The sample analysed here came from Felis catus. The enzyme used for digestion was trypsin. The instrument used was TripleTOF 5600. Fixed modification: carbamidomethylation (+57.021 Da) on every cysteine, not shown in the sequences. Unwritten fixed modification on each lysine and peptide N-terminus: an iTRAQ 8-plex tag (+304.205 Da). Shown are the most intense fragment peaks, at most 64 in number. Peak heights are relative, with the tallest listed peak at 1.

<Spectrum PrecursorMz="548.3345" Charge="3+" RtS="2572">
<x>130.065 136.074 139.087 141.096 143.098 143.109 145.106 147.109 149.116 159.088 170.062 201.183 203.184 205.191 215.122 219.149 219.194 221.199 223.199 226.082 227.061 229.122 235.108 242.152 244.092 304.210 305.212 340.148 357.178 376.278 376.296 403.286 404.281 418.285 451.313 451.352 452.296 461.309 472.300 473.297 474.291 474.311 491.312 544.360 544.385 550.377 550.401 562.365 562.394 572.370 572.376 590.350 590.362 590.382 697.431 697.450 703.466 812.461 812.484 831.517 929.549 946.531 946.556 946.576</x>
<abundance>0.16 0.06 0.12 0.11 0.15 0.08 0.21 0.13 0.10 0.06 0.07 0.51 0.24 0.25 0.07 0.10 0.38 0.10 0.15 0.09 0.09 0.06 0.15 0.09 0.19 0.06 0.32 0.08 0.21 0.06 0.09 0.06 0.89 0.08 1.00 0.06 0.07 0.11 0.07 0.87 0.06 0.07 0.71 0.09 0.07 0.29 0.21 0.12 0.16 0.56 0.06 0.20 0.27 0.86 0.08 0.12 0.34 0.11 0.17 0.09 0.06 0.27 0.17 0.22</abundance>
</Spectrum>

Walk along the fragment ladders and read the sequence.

Neutral precursor mass: 1641.982 Da, from m/z 548.3345 at charge 3+.

y series, reading in from the C-terminus, initial value water plus a proton (19.018):
y1 451.313: +432.295 = K(+304.21)
y2 550.377: +99.064 = V
y3 697.450: +147.073 = F
y4 812.484: +115.034 = D
The whole peptide (MH+) lies 830.50 above the last y ion, matching a stretch that the mass alone does not identify

Start at 1.007 (a proton) and follow the b series from the N-terminus:
b1 404.281: +403.274 = V with the terminal +304.21
b2 491.312: +87.031 = S
b3 590.382: +99.070 = V
b4 703.466: +113.084 = L/I
b5 831.517: +128.051 = Q
b6 946.556: +115.039 = D
The gap from the last b ion to the whole peptide (MH+, less water) is 678.42, which corresponds to a stretch that the mass alone does not identify

The match is VSVIQDFVK (calculated mass 1641.992 Da). Telling L from I takes more than these masses.

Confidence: almost certain, 99%
Matched peaks: int. IQ (242.152) | int. QD (244.092) | whole tag (305.212) | int. IQD (357.178) | b1 (404.281) | y1 (451.313) | b2-H2O (473.297) | b2 (491.312) | y2 (550.377) | a3 (562.394) | b3-H2O (572.370) | b3 (590.382) | y3 (697.450) | b4 (703.466) | y4 (812.484) | b5 (831.517) | b6 (946.556)